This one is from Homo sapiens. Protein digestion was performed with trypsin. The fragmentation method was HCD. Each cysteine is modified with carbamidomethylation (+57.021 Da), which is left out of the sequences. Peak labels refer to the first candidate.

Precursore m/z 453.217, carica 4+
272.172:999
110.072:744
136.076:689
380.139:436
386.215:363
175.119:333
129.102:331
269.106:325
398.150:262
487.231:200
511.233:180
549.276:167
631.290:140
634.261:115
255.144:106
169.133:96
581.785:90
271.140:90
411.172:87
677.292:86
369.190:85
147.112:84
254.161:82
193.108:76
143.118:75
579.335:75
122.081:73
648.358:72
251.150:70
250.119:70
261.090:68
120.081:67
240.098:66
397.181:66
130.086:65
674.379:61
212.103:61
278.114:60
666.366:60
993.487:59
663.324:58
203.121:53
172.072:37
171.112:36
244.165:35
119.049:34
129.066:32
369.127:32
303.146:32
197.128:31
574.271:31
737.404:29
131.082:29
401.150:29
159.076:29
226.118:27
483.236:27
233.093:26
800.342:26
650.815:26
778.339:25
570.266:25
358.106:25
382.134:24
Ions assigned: 175.119 [y1 +R], 272.172 [y2 +P], 386.215 [y3 +N], 549.276 [y4 +Y], 663.324 [y5 +N], 581.785 [y9^2+], 269.106 [b2 +HM], 398.150 [b3 +E], 511.233 [b4 +I], 574.271 [b9^2+], 631.290 [b10^2+ +N], 254.161 [y2-H2O], 255.144 [y2-NH3], 369.190 [y3-NH3], 380.139 [b3-H2O], 483.236 [a4], 212.103 [int. NP], 233.093 [int. ME-CO], 250.119 [int. NY-CO], 251.150 [int. IH], 261.090 [int. ME], 278.114 [int. NY], 110.072 [immonium H], 136.076 [immonium Y]
First choice: HMEIHDRVENYNPR - 99%
Molecular formula: C76H116N26O24S | Calculated monoisotopic mass: 1808.8376 Da | Share of listed intensity explained: 68% | From protein: Zinc finger and BTB domain-containing protein 48 (ZBTB48, P10074) | Organism: Homo sapiens | Precursor neutral mass: 1808.839 Da | Residues whose order the peaks leave open: H1-M2, D6-E9